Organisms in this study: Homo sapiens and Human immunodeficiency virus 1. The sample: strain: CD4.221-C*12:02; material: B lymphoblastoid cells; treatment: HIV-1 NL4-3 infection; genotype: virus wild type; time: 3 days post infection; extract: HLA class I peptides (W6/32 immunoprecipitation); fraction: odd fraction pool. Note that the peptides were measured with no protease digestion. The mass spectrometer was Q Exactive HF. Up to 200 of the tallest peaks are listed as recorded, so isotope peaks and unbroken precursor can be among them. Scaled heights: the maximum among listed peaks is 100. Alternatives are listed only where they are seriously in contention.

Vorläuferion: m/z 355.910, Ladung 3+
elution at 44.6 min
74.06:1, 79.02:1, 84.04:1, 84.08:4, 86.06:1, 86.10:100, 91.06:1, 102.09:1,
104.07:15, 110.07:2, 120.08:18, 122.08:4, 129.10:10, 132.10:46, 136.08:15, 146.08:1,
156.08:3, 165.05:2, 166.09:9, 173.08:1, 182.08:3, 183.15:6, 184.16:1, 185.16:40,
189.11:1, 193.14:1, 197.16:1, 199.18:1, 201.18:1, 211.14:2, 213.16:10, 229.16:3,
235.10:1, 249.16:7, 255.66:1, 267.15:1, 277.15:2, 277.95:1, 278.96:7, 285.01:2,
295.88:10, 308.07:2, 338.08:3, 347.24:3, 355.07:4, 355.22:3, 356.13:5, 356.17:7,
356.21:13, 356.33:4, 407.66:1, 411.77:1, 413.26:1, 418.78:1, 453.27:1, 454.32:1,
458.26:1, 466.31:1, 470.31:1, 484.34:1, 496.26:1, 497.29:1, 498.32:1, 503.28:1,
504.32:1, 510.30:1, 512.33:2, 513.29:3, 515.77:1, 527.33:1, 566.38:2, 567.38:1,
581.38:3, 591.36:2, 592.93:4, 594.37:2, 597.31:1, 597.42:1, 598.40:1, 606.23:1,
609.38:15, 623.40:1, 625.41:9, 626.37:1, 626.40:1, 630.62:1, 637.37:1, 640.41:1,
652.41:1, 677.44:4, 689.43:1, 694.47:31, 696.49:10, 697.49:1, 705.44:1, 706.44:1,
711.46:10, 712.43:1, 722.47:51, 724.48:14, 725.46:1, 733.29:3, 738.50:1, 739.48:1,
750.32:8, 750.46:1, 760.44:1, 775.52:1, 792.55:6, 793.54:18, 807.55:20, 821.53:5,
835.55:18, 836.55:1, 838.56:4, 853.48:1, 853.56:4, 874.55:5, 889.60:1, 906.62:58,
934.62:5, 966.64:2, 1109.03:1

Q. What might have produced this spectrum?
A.
1. VIKQRVPIL 0.99

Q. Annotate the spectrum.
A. 86.10 immonium L/I, 906.62 a8, 132.10 y1, 185.16 a2, 793.54 a7, 724.48 b6, 696.49 a6, 213.16 b2, 625.41 b5, 821.53 b7, 934.62 b8, 84.08 immonium K-NH3, 853.56 y7, 512.33 int. KQRV, 966.64 y8, 84.04 immonium Q-NH3, 413.26 int. KQR, 466.31 int. RVPI, 597.42 a5, 725.46 y6, 697.49 a6 M+1

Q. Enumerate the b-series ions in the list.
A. b2, b5, b6, b7 and b8.

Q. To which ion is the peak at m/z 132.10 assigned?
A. mz=132.10; ion=y1; description=the last residue (L), charge 1+

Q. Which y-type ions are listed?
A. y1, y6, y7 and y8.